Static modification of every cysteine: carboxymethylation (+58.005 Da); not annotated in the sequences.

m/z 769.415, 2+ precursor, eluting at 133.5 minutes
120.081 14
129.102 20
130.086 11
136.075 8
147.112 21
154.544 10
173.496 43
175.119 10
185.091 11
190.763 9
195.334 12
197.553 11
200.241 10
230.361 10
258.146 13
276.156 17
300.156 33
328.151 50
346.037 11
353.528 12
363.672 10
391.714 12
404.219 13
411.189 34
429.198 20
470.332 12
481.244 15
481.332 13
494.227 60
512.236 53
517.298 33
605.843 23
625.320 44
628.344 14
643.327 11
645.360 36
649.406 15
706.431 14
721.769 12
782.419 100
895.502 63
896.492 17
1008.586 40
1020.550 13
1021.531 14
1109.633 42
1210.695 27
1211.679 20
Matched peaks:
mz,ion
147.112,y(1)
276.156,y(2)
404.219,y(3)
517.298,y(4)
645.360,y(5)
782.419,y(6)
391.714,y(6)^2
895.502,y(7)
1008.586,y(8)
1109.633,y(9)
1210.695,y(10)
605.843,y(10)^2
328.151,b(3)
429.198,b(4)
643.327,b(6)
1021.531,b(9)
129.102,y(1)-18
130.086,y(1)-17
258.146,y(2)-18
411.189,b(4)-18
512.236,b(5)-18
625.320,b(6)-18
300.156,a(3)
ID: [+27.9949]-GELTTLIHQLQEK (strong)
Modifications: formylation on the N-terminus | Calculated mass: 1536.8148 Da | Matched intensity: 66% | Cleavages seen: 10 of 12 | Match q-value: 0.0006 | Source protein: Kinectin (KTN1, Q86UP2) | Residues: 325-337 | Precursor neutral mass: 1536.815 Da | Order not fixed by the main ion series: G1-L3

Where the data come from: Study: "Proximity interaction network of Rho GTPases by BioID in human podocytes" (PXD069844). The biological material was derived from Homo sapiens. Sample details: material: immortalized podocytes, streptavidin pulldown. The protein sample was treated with trypsin for digestion. The instrument used was Orbitrap Fusion.